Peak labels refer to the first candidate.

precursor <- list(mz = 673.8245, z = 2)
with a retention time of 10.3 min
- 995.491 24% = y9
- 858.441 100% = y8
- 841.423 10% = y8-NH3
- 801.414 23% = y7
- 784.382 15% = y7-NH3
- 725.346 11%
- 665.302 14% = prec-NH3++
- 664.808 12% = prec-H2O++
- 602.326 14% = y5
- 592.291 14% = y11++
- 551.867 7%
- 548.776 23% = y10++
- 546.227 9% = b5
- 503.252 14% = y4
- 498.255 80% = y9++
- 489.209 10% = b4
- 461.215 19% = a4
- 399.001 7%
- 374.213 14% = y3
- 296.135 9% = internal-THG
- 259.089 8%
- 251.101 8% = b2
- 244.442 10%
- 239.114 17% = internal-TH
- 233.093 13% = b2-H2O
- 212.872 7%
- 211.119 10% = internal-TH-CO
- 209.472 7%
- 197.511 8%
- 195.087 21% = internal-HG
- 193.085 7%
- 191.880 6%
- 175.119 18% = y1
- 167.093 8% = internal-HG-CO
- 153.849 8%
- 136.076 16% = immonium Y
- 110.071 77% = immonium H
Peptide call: YSTHGQAVEQAR
Posterior probability: 99%
Could also be: none close
Mods: none; Molecular formula: C56H87N19O20; Explained intensity: 87%; Backbone bonds with an ion: 9 of 11; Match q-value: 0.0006; Protein's organism: Drosophila melanogaster; Specificity: one end was not made by the enzyme; Order not shown by the fragments: Q6-A7, Q10-A11

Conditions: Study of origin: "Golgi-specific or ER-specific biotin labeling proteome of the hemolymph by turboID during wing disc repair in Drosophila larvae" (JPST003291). The sample analysed here came from Drosophila melanogaster. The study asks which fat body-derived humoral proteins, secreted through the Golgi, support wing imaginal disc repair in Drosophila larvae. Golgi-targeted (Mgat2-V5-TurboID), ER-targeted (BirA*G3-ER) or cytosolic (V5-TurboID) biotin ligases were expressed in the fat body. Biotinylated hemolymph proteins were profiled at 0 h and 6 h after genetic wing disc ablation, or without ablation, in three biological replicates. Sample conditions: material: larval hemolymph; genotype: fat body Mgat2-V5-TurboID (Golgi-targeted); treatment: wing disc ablation. Enzymatic digestion was performed using trypsin. MS instrument: Q Exactive | fragmentation: HCD.